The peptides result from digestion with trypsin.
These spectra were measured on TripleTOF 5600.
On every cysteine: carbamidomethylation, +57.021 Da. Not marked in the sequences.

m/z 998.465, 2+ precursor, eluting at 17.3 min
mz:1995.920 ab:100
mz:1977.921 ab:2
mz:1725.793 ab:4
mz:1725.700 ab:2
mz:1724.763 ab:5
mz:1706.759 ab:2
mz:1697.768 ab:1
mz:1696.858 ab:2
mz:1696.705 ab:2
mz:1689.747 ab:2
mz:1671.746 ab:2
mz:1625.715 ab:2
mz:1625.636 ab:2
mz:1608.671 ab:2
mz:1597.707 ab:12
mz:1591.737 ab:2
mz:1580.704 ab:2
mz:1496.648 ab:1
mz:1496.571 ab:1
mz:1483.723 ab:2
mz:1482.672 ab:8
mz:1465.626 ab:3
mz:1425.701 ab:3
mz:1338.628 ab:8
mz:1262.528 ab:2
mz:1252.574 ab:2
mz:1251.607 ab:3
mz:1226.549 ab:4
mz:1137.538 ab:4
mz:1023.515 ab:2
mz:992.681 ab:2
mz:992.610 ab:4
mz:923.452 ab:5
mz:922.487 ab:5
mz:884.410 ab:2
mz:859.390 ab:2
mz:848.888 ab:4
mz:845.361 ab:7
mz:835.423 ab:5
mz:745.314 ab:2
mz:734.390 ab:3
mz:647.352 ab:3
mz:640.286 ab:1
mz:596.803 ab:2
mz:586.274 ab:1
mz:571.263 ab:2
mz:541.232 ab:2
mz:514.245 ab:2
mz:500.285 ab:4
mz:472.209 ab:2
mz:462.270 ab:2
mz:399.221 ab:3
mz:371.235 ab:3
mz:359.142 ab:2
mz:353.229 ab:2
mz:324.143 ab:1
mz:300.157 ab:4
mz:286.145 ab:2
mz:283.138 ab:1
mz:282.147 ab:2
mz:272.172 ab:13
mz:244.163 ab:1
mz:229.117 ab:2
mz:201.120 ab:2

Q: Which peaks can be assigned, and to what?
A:
- 272.17: y2
- 371.24: y3
- 500.29: y4
- 647.35: y5
- 734.39: y6
- 835.42: y7
- 1023.52: y9
- 1137.54: y10
- 1251.61: y11
- 1338.63: y12
- 1482.67: y14
- 1597.71: y15
- 848.89: y16++
- 884.41: y17++
- 229.12: b2
- 300.16: b3
- 399.22: b4
- 514.25: b5
- 571.26: b6
- 859.39: b9
- 1262.53: b13
- 1496.65: b15
- 1625.72: b16
- 1724.76: b17
- 353.23: y3-H2O
- 1580.70: y15-NH3
- 282.15: b3-H2O
- 640.29: b7-H2O
- 1608.67: b16-NH3
- 1706.76: b17-H2O
- 201.12: a2
- 1995.92: parent

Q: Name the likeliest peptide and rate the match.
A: EVAVDGSSNNTSTSFEVPR (confident, 99%)